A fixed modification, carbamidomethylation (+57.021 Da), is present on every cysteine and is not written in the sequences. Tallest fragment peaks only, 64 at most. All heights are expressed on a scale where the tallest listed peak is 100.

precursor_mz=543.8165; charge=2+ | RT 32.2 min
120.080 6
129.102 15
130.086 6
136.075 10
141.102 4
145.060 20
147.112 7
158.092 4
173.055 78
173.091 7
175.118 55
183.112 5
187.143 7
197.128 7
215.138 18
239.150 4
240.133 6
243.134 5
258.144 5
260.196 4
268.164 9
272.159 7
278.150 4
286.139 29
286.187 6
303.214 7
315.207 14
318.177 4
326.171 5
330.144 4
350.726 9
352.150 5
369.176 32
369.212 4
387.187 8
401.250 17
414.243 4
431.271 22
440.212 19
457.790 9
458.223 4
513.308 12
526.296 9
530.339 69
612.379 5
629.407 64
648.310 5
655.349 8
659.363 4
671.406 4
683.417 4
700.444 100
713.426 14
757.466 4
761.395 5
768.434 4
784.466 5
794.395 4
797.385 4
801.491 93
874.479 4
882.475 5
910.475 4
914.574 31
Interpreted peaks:
145.060,a1+
158.092,y1-NH3+
173.055,b1+
173.091,internal TA
175.118,y1+
187.143,internal LT-CO
197.128,internal LT-H2O
215.138,internal LT
258.144,a2+
272.159,internal TAV
286.139,b2+
286.187,y2-NH3+
303.214,y2+
315.207,y5++
350.726,y6++
369.176,b3-H2O+
387.187,b3+
401.250,y7++
414.243,y3-NH3+
431.271,y3+
440.212,b4-H2O+
457.790,y8++
458.223,b4+
513.308,y4-NH3+
530.339,y4+
612.379,y5-NH3+
629.407,y5+
683.417,y6-NH3+
700.444,y6+
784.466,y7-NH3+
801.491,y7+
914.574,y8+
Sequences that fit: {"[Carbamyl]-ELTAVVQKR": "confident, 99%"}
Modifications: carbamylation on the N-terminus
Molecular formula: C46H83N15O15
Monoisotopic mass: 1085.6193 Da
Precursor mass error: -0.8 ppm
Explained intensity: 80%
Protein: Small ribosomal subunit protein uS3 (RPS3, P23396)
Species: Homo sapiens
Neutral mass: 1085.618 Da
Residues whose order the peaks leave open: none

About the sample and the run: Taxonomy: Homo sapiens. Sample conditions: clinical group: histologically normal; time: fetal; material: testis; extract: basic reversed-phase peptide fractionation; method: basic reversed-phase fractionation, LTQ Orbitrap Elite; fraction: 21. Digestion enzyme: trypsin. The technique used to fragment the peptides was HCD.